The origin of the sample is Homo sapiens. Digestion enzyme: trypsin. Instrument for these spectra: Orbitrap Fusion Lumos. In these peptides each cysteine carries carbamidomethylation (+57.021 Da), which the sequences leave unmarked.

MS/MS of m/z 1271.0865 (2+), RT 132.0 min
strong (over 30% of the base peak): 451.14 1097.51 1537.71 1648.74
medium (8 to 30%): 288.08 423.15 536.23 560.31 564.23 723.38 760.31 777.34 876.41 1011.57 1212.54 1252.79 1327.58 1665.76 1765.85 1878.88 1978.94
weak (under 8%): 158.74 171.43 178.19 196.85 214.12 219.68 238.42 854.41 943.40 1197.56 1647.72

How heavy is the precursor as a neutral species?
Multiplying (m/z − 1.00728) by 2 gives a neutral mass of 2540.158 Da.

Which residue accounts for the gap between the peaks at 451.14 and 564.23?
gap=113.09; residue=leucine or isoleucine (L/I); residue mass=113.08

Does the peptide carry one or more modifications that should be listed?
No, none.

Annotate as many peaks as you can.
560.31 y5, 723.38 y6, 854.41 y7, 1097.51 y9, 1212.54 y10, 1327.58 y11, 1537.71 y13, 1665.76 y14, 1878.88 y16, 288.08 b3, 451.14 b4, 564.23 b5, 777.34 b7, 876.41 b8, 1648.74 y14-NH3, 760.31 b7-NH3, 423.15 a4, 536.23 a5, 214.12 VN internal

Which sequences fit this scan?
- DGDYIVNVQPIDDGWMYGTVQR | secure, 99%

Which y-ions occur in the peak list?
y5, y6, y7, y9, y10, y11, y13, y14 and y16.